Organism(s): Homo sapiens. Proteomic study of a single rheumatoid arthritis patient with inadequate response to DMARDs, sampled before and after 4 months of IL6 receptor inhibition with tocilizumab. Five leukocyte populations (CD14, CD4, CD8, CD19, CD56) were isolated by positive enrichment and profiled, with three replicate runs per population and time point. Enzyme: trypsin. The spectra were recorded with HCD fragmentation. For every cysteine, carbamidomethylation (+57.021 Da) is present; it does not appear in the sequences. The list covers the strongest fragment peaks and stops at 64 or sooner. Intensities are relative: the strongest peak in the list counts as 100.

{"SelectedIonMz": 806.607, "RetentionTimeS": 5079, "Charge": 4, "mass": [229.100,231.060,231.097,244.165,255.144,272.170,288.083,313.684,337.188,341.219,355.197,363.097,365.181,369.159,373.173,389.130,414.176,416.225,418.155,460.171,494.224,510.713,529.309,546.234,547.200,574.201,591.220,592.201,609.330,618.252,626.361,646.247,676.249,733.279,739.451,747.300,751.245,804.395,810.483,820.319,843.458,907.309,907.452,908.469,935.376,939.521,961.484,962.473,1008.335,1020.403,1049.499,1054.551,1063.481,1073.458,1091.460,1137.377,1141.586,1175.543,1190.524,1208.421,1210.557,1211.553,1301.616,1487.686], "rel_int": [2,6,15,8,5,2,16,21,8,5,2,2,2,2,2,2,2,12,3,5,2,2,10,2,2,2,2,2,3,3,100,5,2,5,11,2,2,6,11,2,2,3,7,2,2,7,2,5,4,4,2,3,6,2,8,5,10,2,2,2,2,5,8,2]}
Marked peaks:
m/z 229.10: internal PM
m/z 255.14: y2-NH3
m/z 272.17: y2
m/z 313.68: y6++
m/z 355.20: internal AVSP
m/z 363.10: internal CSD
m/z 389.13: internal PMC
m/z 416.23: y4
m/z 418.16: internal CAW
m/z 460.17: internal PMCA
m/z 529.31: y5
m/z 609.33: y6-NH3
m/z 626.36: y6
m/z 646.25: internal PMCAW
m/z 739.45: y7
m/z 747.30: b7
m/z 810.48: y8
m/z 939.52: y9
m/z 1054.55: y10
m/z 1073.46: b10-H2O
m/z 1091.46: b10
m/z 1141.59: y11
m/z 1190.52: b11
m/z 1301.62: y12
m/z 1487.69: y13
Possible sequences:
- GVSSCQQCLAVSPMCAWCSDEALPLGSPR (prob. 99%)
Theoretical neutral mass: 3222.4025 Da
Source protein: Integrin beta-3 (ITGB3, P05106)
Organism: Homo sapiens
Observed mass: 3222.399 Da